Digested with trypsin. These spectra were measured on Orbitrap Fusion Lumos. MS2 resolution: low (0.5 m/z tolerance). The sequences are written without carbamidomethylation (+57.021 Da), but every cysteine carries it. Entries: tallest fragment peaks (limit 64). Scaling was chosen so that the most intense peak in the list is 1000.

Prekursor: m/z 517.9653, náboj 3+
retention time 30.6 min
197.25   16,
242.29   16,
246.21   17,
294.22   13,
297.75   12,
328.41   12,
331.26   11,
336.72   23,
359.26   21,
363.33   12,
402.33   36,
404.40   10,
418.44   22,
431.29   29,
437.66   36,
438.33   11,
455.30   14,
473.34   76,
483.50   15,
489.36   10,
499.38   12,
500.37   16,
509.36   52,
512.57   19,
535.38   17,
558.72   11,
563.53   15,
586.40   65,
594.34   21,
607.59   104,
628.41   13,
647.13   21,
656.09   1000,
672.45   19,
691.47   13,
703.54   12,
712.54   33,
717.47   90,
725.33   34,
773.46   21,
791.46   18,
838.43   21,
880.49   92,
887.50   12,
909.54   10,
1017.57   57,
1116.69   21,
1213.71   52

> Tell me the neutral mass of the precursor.
The expression (m/z − 1.00728) × 3 evaluates to 1550.874 Da.

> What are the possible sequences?
KLPPVHYMIAAVGR [99%]

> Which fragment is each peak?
[(336.72, "b(6)++"), (359.26, "y(7)++"), (402.33, "y(4)"), (437.66, "y(12)+++"), (473.34, "y(5)"), (509.36, "y(9)++"), (586.40, "y(6)"), (607.59, "y(11)++"), (656.09, "y(12)++"), (712.54, "y(13)++"), (717.47, "y(7)"), (880.49, "y(8)"), (1017.57, "y(9)"), (1116.69, "y(10)"), (1213.71, "y(11)")]

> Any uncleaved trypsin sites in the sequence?
Missed cleavages: 1; C-terminal to K1.